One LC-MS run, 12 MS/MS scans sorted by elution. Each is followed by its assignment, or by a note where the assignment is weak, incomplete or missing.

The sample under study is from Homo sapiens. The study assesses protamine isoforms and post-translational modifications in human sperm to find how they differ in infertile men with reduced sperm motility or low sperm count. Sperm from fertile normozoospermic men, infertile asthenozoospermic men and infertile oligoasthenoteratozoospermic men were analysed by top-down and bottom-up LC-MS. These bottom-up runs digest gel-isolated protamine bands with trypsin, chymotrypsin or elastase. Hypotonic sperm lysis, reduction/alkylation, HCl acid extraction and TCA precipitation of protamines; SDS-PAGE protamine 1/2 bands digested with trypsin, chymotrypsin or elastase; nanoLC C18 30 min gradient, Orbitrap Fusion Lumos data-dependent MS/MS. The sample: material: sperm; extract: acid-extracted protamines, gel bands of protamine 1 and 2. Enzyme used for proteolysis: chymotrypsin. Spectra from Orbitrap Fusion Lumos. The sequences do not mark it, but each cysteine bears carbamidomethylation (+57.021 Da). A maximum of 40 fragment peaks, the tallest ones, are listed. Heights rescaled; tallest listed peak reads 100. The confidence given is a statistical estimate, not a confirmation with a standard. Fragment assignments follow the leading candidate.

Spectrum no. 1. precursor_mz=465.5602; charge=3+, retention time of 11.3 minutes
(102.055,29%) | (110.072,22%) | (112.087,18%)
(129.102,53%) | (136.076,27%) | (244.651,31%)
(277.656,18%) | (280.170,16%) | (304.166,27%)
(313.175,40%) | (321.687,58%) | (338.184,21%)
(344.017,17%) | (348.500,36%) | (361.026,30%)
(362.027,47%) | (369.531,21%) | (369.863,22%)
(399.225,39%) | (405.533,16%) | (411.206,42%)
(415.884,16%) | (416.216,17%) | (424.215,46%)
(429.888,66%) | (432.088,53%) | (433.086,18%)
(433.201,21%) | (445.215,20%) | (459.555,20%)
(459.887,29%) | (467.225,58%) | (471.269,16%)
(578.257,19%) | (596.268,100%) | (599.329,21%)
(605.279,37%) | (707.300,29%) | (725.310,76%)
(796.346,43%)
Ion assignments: 338.184 [y2 +RY], 467.225 [y3 +E], 596.268 [y4 +E], 725.310 [y5 +E], 796.346 [y6 +A], 605.279 [y9++ +REQ], 471.269 [b4], 599.329 [b5 +Q], 578.257 [y4-H2O], 707.300 [y5-H2O], 459.555 [prec-H2O+++], 459.887 [prec-NH3+++], 102.055 [imm(E)], 112.087 [imm(R-NH3)], 136.076 [imm(Y)]
Possible sequences:
  GKREQAEEERY 0.99
Elemental formula: C57H91N19O22
Protein match: ATPase inhibitor, mitochondrial (ATP5IF1, Q9UII2)
Neutral mass: 1393.659 Da

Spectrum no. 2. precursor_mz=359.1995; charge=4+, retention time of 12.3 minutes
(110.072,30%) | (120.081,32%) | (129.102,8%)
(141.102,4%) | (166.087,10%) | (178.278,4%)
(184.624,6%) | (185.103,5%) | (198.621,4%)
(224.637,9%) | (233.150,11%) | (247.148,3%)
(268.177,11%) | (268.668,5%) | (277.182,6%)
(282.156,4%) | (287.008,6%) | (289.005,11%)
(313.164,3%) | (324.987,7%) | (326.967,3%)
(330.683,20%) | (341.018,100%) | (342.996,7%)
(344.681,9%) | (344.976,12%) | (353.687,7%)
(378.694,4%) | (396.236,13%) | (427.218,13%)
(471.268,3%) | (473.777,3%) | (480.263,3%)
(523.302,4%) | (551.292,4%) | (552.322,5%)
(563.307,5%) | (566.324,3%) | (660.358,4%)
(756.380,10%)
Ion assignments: 166.087 [y1 +F], 756.380 [y6], 378.694 [y6++], 427.218 [y7++ +P], 566.324 [b10++], 268.177 [b2-NH3], 396.236 [b3-NH3], 198.621 [b3-NH3++], 247.148 [b4-NH3++], 551.292 [internal-PPREA], 110.072 [imm(H)], 120.081 [imm(F)]
Possible sequences:
  KRQPAPPREAHF 0.90
Elemental formula: C64H100N22O16
Protein match: Large ribosomal subunit protein eL21 (RPL21, P46778)
Neutral mass: 1432.769 Da

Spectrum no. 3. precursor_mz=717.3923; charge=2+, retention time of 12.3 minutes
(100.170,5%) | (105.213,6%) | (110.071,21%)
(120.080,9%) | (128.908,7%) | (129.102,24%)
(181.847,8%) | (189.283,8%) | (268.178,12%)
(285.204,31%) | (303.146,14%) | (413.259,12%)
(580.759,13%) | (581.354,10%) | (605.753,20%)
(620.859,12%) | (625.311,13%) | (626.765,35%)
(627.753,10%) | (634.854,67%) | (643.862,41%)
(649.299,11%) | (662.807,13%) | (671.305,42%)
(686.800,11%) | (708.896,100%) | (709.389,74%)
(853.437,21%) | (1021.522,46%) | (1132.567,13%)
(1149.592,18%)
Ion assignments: 303.146 [y2 +HF], 853.437 [y7], 1021.522 [y9 +PA], 1149.592 [y10 +Q], 285.204 [b2 +KR], 413.259 [b3 +Q], 581.354 [b5 +PA], 634.854 [b11++], 1132.567 [y10-NH3], 268.178 [b2-NH3], 110.071 [imm(H)], 120.080 [imm(F)]
Possible sequences:
  KRQPAPPREAHF 0.90
Elemental formula: C64H100N22O16
Protein match: Large ribosomal subunit protein eL21 (RPL21, P46778)
Neutral mass: 1432.770 Da

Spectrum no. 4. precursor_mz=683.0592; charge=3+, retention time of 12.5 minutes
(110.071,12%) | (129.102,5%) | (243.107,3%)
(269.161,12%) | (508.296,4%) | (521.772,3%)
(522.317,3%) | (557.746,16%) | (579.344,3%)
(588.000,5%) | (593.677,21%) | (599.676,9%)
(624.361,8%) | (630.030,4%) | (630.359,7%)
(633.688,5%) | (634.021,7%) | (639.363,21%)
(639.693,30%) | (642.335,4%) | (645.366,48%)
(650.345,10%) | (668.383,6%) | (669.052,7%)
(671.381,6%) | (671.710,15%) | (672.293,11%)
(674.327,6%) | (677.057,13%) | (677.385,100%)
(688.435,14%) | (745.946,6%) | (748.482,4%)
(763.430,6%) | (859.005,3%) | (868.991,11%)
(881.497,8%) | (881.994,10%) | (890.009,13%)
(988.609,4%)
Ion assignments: 269.161 [y2 +HL], 522.317 [y4 +PR], 748.482 [y6 +II], 688.435 [y11++], 745.946 [y12++ +D], 243.107 [b3 +AGN], 521.772 [b10++], 650.345 [b12++ +TR], 763.430 [b14++ +II], 890.009 [b16++ +PR], 988.609 [y8-NH3], 859.005 [y14-NH3++], 881.497 [b16-NH3++], 677.057 [prec-H2O+++], 677.385 [prec-NH3+++], 110.071 [imm(H)], 881.994 [b16-NH3++ 13C]
Possible sequences:
  AGNASRDNKKTRIIPRHL 0.90
Elemental formula: C86H151N33O25
Protein match: Histone H2A type 1-A (H2AC1, Q96QV6)
Neutral mass: 2046.156 Da

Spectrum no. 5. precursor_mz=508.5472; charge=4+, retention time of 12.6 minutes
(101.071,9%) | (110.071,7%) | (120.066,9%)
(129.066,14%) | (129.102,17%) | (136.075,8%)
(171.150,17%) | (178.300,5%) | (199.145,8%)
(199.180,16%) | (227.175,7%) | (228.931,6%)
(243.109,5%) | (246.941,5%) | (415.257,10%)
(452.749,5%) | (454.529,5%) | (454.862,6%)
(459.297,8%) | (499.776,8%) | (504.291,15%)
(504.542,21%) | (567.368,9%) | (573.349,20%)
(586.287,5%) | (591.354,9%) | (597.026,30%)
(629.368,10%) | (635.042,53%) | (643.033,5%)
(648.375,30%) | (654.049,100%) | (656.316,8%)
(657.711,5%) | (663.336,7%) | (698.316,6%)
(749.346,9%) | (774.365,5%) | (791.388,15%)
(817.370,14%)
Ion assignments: 567.368 [y9++], 459.297 [y11+++ +NK], 573.349 [y14+++ +ARD], 597.026 [y15+++ +A], 635.042 [y16+++ +N], 654.049 [y17+++ +G], 129.066 [b2 +AG], 243.109 [b3 +N], 656.316 [b7], 101.071 [a2], 504.291 [prec-NH3++++], 199.180 [internal-II-CO], 227.175 [internal-II], 110.071 [imm(H)], 504.542 [prec-NH3++++ 13C]
Possible sequences:
  AGNAARDNKKTRIIPRHL 0.90
Elemental formula: C86H151N33O24
Neutral mass: 2030.160 Da

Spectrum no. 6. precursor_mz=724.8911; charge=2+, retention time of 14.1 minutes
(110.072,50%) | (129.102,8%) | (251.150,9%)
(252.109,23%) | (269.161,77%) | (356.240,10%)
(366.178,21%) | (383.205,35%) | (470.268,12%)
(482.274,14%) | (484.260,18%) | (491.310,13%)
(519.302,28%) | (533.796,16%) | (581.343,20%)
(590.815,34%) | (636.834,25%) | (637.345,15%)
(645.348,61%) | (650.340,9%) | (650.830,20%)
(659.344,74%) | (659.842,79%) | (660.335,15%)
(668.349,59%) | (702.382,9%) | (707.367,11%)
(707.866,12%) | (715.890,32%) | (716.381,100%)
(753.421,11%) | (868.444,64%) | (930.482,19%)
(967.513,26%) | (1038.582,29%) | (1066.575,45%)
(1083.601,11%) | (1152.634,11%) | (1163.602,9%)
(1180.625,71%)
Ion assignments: 269.161 [y2 +HL], 383.205 [y3 +N], 482.274 [y4 +V], 581.343 [y5 +V], 930.482 [y8 +PHD], 356.240 [b3 +RAK], 519.302 [b4 +Y], 753.421 [b6 +PH], 868.444 [b7 +D], 967.513 [b8 +V], 484.260 [b8++], 1066.575 [b9 +V], 533.796 [b9++], 1180.625 [b10 +N], 590.815 [b10++], 659.344 [b11++ +H], 251.150 [y2-H2O], 366.178 [y3-NH3], 1163.602 [b10-NH3], 650.340 [b11-H2O++], 650.830 [b11-NH3++], 491.310 [a4], 1038.582 [a9], 1152.634 [a10], 715.890 [prec-H2O++], 716.381 [prec-NH3++], 252.109 [internal-NH], 110.072 [imm(H)], 659.842 [b11++ 13C]
Possible sequences:
  RAKYPHDVVNHL 0.99
Elemental formula: C65H101N21O17
Protein match: Sperm acrosome-associated protein 9 (SPACA9, Q96E40)
Neutral mass: 1447.768 Da

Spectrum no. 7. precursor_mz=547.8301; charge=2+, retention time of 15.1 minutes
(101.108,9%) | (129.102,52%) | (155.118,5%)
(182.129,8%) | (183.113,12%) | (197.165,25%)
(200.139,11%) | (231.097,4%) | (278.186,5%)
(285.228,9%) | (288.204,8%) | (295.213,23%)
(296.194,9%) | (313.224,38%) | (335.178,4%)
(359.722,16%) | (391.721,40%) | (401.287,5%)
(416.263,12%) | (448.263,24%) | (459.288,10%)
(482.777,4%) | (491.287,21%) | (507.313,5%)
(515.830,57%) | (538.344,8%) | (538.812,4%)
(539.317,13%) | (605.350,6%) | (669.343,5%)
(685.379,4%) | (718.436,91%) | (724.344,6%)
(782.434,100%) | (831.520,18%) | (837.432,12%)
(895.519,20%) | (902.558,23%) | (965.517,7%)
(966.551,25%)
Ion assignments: 288.204 [y2 +RL], 401.287 [y3 +I], 538.344 [y4 +H], 685.379 [y5 +M(ox)], 782.434 [y6 +P], 391.721 [y6++], 895.519 [y7 +L], 448.263 [y7++], 966.551 [y8 +A], 200.139 [b2 +KA], 313.224 [b3 +L], 718.436 [y6-CH4SO], 359.722 [y6-CH4SO++], 831.520 [y7-CH4SO], 416.263 [y7-CH4SO++], 902.558 [y8-CH4SO], 182.129 [b2-H2O], 183.113 [b2-NH3], 295.213 [b3-H2O], 296.194 [b3-NH3], 101.108 [a1], 285.228 [a3], 515.830 [prec-CH4SO++], 539.317 [prec-NH3++]
Possible sequences:
  KALPM(ox)HIRL 0.99
Elemental formula: C49H87N15O11S
Protein match: Beta-lactoglobulin (LGB, P02754)
Neutral mass: 1093.646 Da

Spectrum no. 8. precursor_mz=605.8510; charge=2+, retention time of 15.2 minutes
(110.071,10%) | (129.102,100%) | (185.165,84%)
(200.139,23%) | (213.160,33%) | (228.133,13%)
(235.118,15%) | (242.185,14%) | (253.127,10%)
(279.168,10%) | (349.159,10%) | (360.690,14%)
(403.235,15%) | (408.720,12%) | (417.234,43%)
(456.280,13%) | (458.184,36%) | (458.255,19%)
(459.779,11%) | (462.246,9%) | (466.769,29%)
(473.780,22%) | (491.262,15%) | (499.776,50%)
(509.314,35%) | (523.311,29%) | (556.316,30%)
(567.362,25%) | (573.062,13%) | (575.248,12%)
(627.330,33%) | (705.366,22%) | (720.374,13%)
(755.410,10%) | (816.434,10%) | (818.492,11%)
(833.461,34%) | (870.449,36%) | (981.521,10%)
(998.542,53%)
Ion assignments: 279.168 [y2 +IF], 627.330 [y5 +PHN], 755.410 [y6 +K], 870.449 [y7 +D], 998.542 [y8 +K], 499.776 [y8++], 556.316 [y9++ +L], 213.160 [b2 +VL], 456.280 [b4 +KD], 818.492 [b7 +KPH], 466.769 [b8++ +N], 523.311 [b9++ +I], 981.521 [y8-NH3], 491.262 [y8-NH3++], 458.255 [b8-NH3++], 185.165 [a2], 200.139 [internal-NI-CO], 228.133 [internal-NI], 235.118 [internal-PH], 242.185 [internal-LK], 462.246 [internal-PHNI], 110.071 [imm(H)]
Possible sequences:
  VLKDKPHNIF 0.99
Elemental formula: C57H91N15O14
Protein match: DnaJ homolog subfamily B member 1 (DNAJB1, P25685)
Neutral mass: 1209.687 Da

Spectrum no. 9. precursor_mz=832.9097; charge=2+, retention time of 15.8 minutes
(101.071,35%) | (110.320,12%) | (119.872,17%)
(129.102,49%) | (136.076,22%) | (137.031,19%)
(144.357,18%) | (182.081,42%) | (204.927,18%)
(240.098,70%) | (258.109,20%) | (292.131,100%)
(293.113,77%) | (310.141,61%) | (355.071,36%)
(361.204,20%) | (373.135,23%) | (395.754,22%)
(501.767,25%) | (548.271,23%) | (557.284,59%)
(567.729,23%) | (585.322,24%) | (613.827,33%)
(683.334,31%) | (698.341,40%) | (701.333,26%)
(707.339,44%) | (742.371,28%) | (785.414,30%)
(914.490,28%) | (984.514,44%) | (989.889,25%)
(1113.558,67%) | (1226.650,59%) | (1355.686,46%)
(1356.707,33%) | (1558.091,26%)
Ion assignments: 182.081 [y1 +Y], 310.141 [y2 +Q], 785.414 [b7], 984.514 [b9 +QA], 1113.558 [b10 +E], 557.284 [b10++], 1226.650 [b11 +I], 613.827 [b11++], 1355.686 [b12 +E], 742.371 [b13++ +Q], 292.131 [y2-H2O], 293.113 [y2-NH3], 548.271 [b10-H2O++], 240.098 [internal-EQ-H2O], 258.109 [internal-EQ], 101.071 [imm(Q)], 136.076 [imm(Y)]
Possible sequences:
  KQAKEEAQAEIEQY 0.90
Elemental formula: C71H113N19O27
Protein match: V-type proton ATPase subunit G 1 (ATP6V1G1, O75348)
Neutral mass: 1663.805 Da

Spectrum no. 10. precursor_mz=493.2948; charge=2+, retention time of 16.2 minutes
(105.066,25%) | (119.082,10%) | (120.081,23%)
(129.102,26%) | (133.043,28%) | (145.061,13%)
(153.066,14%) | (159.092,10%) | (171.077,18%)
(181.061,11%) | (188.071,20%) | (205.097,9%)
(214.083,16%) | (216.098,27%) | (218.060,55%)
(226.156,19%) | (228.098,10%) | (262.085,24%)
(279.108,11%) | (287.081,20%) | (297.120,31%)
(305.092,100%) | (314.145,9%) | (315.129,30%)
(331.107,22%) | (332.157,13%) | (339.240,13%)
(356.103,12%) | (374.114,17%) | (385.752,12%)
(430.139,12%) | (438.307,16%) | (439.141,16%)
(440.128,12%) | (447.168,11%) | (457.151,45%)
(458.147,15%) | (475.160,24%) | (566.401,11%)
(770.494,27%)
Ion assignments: 205.097 [y1 +W], 770.494 [y6], 385.752 [y6++], 216.098 [b2 +SQ], 159.092 [imm(W)]
Possible sequences:
  SQPKIVKW 0.65
Neutral mass: 984.575 Da

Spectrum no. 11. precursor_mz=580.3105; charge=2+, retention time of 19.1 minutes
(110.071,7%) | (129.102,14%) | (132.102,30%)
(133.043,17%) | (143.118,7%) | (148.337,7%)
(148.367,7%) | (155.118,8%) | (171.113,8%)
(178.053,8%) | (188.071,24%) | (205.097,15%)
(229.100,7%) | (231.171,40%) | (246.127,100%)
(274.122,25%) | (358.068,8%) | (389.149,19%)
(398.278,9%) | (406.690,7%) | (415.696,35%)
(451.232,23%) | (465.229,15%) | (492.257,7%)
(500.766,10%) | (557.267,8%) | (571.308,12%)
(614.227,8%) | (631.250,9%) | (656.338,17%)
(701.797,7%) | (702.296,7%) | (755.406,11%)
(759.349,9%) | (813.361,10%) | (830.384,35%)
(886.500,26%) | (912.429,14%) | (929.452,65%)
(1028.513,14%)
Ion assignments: 132.102 [y1 +L], 231.171 [y2 +V], 886.500 [y9], 274.122 [b2 +CL], 389.149 [b3 +D], 631.250 [b6 +NGA], 759.349 [b7 +K], 830.384 [b8 +A], 415.696 [b8++], 929.452 [b9 +V], 465.229 [b9++], 1028.513 [b10 +V], 614.227 [b6-NH3], 813.361 [b8-NH3], 406.690 [b8-H2O++], 912.429 [b9-NH3], 133.043 [a1], 246.127 [a2], 571.308 [prec-H2O++], 143.118 [internal-AV-CO], 171.113 [internal-AV], 398.278 [internal-KAVV]
Possible sequences:
  CLDNGAKAVVL 0.99
Elemental formula: C49H86N14O16S
Protein match: Phosphoglycerate kinase 2 (PGK2, P07205)
Neutral mass: 1158.606 Da

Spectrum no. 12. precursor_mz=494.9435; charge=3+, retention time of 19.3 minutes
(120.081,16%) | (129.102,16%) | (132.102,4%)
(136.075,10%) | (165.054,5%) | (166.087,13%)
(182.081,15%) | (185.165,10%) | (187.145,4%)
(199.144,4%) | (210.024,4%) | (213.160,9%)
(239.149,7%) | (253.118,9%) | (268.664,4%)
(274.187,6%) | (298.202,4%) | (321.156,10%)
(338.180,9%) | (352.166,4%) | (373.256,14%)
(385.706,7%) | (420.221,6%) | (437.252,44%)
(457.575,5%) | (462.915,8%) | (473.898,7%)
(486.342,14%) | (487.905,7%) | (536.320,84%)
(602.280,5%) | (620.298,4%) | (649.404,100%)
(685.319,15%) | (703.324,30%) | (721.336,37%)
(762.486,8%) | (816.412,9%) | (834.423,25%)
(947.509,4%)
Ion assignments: 182.081 [y1 +Y], 338.180 [y2 +R], 437.252 [y3 +V], 536.320 [y4 +V], 268.664 [y4++], 649.404 [y5 +L], 762.486 [y6 +I], 721.336 [b7], 834.423 [b8 +I], 947.509 [b9 +L], 321.156 [y2-NH3], 420.221 [y3-NH3], 602.280 [b6-H2O], 703.324 [b7-H2O], 352.166 [b7-H2O++], 816.412 [b8-H2O], 185.165 [internal-LV-CO], 199.144 [internal-VV], 213.160 [internal-LV], 136.075 [imm(Y)]
Possible sequences:
  KTSESSTILVVRY 0.99
Elemental formula: C65H111N17O22
Neutral mass: 1481.809 Da